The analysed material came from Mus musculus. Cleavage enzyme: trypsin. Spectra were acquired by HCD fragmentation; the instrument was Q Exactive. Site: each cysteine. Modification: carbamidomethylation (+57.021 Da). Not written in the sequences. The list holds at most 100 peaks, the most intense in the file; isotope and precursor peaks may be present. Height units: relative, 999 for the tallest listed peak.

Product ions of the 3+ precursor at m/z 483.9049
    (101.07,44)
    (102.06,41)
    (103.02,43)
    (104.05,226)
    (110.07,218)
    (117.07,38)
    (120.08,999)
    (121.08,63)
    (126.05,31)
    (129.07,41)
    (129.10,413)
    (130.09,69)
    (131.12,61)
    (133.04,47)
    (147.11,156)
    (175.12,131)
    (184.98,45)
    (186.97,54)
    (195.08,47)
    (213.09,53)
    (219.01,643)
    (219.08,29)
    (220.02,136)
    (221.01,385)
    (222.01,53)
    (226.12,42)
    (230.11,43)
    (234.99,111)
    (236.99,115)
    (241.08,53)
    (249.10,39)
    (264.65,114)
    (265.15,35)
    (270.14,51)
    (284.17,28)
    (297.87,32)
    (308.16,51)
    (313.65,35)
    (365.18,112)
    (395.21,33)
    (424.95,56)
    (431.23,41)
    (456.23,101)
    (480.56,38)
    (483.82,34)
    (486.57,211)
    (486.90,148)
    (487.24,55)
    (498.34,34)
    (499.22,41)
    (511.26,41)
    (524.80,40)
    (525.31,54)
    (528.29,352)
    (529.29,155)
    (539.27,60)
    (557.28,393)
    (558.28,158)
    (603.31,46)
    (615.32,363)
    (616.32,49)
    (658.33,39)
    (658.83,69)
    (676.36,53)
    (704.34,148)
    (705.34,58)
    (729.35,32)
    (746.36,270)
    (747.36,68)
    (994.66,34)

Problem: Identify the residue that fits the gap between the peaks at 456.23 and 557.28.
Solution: The spacing comes out at 101.05. That corresponds to threonine (T), residue mass 101.05.

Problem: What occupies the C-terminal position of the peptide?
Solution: Arginine [R].

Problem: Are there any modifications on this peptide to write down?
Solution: None.

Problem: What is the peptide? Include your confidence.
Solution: RNANTFMSPQQR
Reliability: near certain

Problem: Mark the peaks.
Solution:
y1 +R: 175.12
y3 +QQ: 431.23
y4 +P: 528.29
y4²⁺: 264.65
y5 +S: 615.32
y5²⁺: 308.16
y6 +M: 746.36
b4: 456.23
b5 +T: 557.28
b6 +F: 704.34
y4-NH3: 511.26
b5-H2O: 539.27
b5-H2O²⁺: 270.14
a5: 529.29
a6: 676.36
internal PQ: 226.12
Q immonium: 101.07
M immonium: 104.05
F immonium: 120.08
F immonium isotope: 121.08
y4²⁺ isotope: 265.15
b5 isotope: 558.28
y5 isotope: 616.32
b6 isotope: 705.34
y6 isotope: 747.36

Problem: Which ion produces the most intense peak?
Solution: The signal at m/z 120.08 is annotated F immonium: the immonium ion of phenylalanine.

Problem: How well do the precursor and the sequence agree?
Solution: The theoretical m/z is 483.9054, which gives an error of -1.0 ppm.

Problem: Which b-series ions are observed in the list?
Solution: b4, b5 and b6.